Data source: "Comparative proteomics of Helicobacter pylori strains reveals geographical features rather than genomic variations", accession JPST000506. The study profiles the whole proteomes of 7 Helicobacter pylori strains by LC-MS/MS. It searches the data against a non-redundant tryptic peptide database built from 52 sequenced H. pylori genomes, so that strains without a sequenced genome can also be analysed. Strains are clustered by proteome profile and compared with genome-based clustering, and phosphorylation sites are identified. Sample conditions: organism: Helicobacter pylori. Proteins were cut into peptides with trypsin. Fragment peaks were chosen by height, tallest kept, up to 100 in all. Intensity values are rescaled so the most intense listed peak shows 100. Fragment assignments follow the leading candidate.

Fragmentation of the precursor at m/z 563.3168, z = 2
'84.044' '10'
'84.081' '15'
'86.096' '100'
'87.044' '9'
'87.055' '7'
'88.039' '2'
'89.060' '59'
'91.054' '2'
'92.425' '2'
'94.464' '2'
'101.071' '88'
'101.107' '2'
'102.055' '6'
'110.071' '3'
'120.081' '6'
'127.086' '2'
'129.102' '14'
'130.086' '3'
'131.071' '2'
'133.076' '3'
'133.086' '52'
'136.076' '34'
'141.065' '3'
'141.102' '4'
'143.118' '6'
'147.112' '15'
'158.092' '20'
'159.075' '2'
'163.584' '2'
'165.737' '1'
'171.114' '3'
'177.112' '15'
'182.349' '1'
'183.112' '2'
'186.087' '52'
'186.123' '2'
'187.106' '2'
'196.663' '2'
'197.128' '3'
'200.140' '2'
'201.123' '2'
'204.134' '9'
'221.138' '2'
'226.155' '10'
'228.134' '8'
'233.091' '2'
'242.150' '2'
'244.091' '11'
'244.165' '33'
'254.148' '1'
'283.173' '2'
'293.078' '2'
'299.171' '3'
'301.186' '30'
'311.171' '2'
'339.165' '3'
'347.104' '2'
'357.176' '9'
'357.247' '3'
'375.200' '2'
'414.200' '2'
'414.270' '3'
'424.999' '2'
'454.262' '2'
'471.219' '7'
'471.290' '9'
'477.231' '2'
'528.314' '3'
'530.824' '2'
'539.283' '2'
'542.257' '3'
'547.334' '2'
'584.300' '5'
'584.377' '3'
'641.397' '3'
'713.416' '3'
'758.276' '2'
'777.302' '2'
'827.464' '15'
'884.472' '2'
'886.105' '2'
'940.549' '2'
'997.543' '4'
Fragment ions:
y1 147.11
y2 244.17
y3 357.25
y4 471.29
y5 584.38
y6 713.42
y7 827.46
y8 940.55
b2 186.09
b3 299.17
b5 542.26
y1-H2O 129.10
y1-NH3 130.09
y2-H2O 226.16
y4-NH3 454.26
a1 101.07
a2 158.09
int GL-CO 143.12
int GL 171.11
int LN-CO 200.14
int LN 228.13
int NE 244.09
int LNE-H2O 339.17
int LNE 357.18
int GLNE 414.20
int NEIN 471.22
Imm-E-H2O 84.04
Imm-K-NH3 84.08
Imm-L/I 86.10
Imm-N 87.06
Imm-K 101.11
Imm-E 102.06
Best hit: [Carbamidomethyl]-AGLNEINLPK
Assignment confidence: likely
Neutral mass: 1124.619 Da